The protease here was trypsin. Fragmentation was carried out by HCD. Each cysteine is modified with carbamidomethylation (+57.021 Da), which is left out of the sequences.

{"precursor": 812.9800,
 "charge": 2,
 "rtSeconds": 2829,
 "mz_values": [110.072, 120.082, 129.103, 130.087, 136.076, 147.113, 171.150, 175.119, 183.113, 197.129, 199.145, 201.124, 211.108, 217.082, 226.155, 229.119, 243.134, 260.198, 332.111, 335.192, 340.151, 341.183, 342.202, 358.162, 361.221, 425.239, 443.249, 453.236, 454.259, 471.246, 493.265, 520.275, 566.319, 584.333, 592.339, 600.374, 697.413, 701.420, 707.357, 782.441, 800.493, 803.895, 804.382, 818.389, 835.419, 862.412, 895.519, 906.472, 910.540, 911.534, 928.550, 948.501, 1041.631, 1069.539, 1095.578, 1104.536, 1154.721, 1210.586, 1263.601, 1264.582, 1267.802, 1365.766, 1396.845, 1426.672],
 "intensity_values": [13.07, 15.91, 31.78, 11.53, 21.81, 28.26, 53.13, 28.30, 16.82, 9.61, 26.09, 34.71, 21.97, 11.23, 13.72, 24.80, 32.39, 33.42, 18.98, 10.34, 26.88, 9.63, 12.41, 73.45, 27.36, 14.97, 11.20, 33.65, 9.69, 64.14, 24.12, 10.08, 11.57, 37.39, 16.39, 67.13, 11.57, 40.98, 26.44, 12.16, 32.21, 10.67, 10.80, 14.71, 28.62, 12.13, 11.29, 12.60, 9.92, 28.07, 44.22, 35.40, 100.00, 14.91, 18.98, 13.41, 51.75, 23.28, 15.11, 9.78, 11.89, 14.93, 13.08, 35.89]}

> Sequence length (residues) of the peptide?
Number of residues: 14.

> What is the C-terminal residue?
Lysine, symbol K.

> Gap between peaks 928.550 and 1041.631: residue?
They sit 113.081 apart, and that matches leucine or isoleucine (L/I) (residue mass 113.084).

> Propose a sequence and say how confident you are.
EVELIIQVTPKDIK (0.99)

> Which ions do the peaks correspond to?
129.103 is y1-H2O; 130.087 is y1-NH3; 147.113 is y1; 201.124 is a2; 211.108 is b2-H2O; 226.155 is internal PK; 229.119 is b2; 243.134 is internal EL; 260.198 is y2; 340.151 is b3-H2O; 341.183 is internal PKD; 342.202 is internal VEL; 358.162 is b3; 443.249 is a4; 453.236 is b4-H2O; 471.246 is b4; 566.319 is b5-H2O; 584.333 is b5; 600.374 is y5; 697.413 is b6; 701.420 is y6; 800.493 is y7; 910.540 is y8-H2O; 928.550 is y8; 1041.631 is y9; 1154.721 is y10; 1267.802 is y11; 1365.766 is b12; 1396.845 is y12

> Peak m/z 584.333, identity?
mz=584.333; ion=b5; description=the first 5 residues (EVELI), charge 1+

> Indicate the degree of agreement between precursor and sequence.
The computed m/z is 812.9796; the error is therefore +0.4 ppm.

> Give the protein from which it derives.
Vascular cell adhesion protein 1 (VCAM1, P19320), residues 591 to 604.

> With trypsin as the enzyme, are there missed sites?
Cleavage did not occur after K11; the total is 1.